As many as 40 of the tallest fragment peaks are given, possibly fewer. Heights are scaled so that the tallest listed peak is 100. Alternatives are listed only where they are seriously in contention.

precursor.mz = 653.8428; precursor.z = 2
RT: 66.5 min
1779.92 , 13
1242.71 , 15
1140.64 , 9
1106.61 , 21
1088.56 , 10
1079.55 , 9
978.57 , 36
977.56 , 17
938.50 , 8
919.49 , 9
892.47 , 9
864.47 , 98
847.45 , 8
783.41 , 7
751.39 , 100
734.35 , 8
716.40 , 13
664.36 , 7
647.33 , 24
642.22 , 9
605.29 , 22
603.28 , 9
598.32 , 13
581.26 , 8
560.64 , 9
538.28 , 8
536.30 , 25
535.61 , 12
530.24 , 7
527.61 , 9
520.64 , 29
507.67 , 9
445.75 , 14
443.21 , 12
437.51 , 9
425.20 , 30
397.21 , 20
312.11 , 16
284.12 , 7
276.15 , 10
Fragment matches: y6 (751.39), y7 (864.47), b4-H2O (425.20), y4 (536.30), y5-NH3 (647.33), y9 (1106.61), y8 (977.56), b3-H2O (312.11), b4 (443.21), y2 (276.15), y7-NH3 (847.45), b5-H2O (538.28), y5 (664.36)
First choice: EAELISQFIEK
Conf.: very strong
Mods: none
Calculated mass: 1305.6816 Da
Mass error: -8.1 ppm
Explained intensity: 53%
Bond coverage: 7 of 10
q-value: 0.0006
Neutral mass: 1305.671 Da

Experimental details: The enzyme used for digestion was trypsin. The measurements were made on timsTOF Pro.